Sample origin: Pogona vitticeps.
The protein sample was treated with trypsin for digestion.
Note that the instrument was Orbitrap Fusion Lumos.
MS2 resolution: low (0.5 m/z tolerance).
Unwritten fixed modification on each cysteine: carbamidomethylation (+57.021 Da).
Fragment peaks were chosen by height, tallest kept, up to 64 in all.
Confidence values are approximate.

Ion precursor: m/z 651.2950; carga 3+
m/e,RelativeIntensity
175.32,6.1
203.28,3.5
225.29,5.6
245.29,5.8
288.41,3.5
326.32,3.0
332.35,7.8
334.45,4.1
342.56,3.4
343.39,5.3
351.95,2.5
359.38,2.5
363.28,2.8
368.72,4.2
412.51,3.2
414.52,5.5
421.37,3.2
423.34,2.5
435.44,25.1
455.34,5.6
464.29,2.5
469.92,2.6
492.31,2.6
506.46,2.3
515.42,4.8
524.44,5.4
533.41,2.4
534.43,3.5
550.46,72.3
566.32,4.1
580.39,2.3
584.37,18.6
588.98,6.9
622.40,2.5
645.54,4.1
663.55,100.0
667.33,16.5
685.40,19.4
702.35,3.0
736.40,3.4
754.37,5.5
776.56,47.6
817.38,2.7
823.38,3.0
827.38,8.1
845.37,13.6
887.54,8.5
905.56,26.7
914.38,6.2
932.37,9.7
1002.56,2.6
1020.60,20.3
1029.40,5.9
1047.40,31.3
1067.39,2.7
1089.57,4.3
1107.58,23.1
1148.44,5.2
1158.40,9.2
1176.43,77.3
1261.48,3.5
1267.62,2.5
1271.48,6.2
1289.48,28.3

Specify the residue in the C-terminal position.
Arginine, i.e. R.

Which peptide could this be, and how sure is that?
SHTEETCSDELIDFLR (secure, 98%)

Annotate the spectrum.
- 663.55: y5
- 1176.43: b10
- 550.46: y4
- 776.56: y6
- 1047.40: b9
- 1289.48: b11
- 905.56: y7
- 435.44: y3
- 1107.58: y9
- 1020.60: y8
- 584.37: b5
- 667.33: b6-H2O
- 845.37: b7
- 932.37: b8
- 1158.40: b10-H2O
- 887.54: y7-H2O
- 827.38: b7-H2O
- 332.35: y5++
- 588.98: b10++
- 914.38: b8-H2O
- 175.32: y1
- 1029.40: b9-H2O
- 225.29: b2
- 455.34: b4
- 524.44: b9++
- 343.39: b6++
- 1089.57: y9-H2O
- 566.32: b5-H2O
- 288.41: y2
- 326.32: b3
- 817.38: a7
- 1002.56: y8-H2O
- 423.34: b7++
- 1267.62: y10
- 533.41: y4-NH3

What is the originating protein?
Cytochrome b-c1 complex subunit 6 (UQCRH, A0ABM5G7Q4), residues 58 to 73.

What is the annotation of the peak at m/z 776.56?
m/z 776.56: y6, the last 6 residues (LIDFLR), charge 1+.